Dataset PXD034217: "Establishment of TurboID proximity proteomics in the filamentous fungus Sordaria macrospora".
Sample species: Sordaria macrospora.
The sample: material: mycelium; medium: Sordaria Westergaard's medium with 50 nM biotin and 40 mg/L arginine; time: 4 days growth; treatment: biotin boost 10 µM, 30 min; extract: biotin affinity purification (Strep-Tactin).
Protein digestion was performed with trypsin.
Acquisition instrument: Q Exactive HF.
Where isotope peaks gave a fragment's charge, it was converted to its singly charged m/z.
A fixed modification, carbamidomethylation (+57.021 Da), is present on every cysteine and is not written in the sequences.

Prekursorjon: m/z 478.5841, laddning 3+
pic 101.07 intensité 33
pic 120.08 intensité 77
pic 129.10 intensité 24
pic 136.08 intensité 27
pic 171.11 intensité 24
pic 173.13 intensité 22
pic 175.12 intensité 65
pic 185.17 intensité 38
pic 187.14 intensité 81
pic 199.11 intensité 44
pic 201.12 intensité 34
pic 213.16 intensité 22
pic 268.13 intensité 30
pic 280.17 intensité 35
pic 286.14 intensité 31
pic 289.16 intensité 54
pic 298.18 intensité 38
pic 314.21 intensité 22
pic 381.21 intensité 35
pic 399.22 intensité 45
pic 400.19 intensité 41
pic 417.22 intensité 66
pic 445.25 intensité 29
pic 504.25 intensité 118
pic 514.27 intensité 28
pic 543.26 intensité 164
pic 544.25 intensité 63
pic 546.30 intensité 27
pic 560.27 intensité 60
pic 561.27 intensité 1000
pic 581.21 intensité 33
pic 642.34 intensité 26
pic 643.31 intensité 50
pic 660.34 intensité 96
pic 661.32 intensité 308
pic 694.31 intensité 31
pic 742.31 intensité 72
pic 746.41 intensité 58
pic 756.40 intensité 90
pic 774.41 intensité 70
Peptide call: TPSLFDLVGSQNR (prob. 99%)
Modifications: none
Molecular formula: C62H100N18O21
Calculated monoisotopic mass: 1432.7310 Da
Explained intensity: 88%
Cleavages seen: 10 of 12
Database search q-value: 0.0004
Taxon: Sordaria macrospora
Measured neutral mass: 1432.730 Da
Fragment annotation: 175.12 [y1], 289.16 [y2], 504.25 [y4], 561.27 [y5], 660.34 [y6], 199.11 [b2], 286.14 [b3], 399.22 [b4], 546.30 [b5], 661.32 [b6], 774.41 [b7], 400.19 [y3-NH3], 543.26 [y5-H2O], 544.25 [y5-NH3], 642.34 [y6-H2O], 268.13 [b3-H2O], 381.21 [b4-H2O], 643.31 [b6-H2O], 756.40 [b7-H2O], 171.11 [a2], 746.41 [a7], 173.13 [int(SL-CO)], 185.17 [int(LV-CO)], 201.12 [int(SL)], 213.16 [int(LV)], 280.17 [int(PSL-H2O)], 298.18 [int(PSL)], 445.25 [int(PSLF)], 560.27 [int(PSLFD)], 101.07 [imm(Q)], 120.08 [imm(F)]